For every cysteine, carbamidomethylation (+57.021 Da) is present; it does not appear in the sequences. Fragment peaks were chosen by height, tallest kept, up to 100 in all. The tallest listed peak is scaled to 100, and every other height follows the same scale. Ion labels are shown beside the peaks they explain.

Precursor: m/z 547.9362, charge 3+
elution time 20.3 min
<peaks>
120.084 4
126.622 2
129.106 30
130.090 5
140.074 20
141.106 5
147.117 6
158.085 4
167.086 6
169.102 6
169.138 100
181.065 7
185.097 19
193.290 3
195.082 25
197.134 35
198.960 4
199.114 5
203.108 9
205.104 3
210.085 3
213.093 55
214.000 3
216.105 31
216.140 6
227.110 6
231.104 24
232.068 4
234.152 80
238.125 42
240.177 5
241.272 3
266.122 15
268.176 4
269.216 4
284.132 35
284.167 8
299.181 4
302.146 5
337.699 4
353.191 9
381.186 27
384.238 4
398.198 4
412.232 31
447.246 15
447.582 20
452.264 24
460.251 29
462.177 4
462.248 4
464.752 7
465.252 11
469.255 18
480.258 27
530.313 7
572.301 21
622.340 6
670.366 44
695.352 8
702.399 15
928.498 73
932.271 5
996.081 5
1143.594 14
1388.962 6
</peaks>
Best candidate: ETAPVSQPENKPESK at M+1 (confidence 30%); ETAPVSQPEN(deam)KPESK (confidence 20%); ETAPVSQ(deam)PENKPESK (confidence 10%); none of these (confidence 40%)
Observed mass: 1640.787 Da (M+1 peak)

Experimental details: Derived from Homo sapiens. Protease: trypsin. Peptide fragmentation: HCD.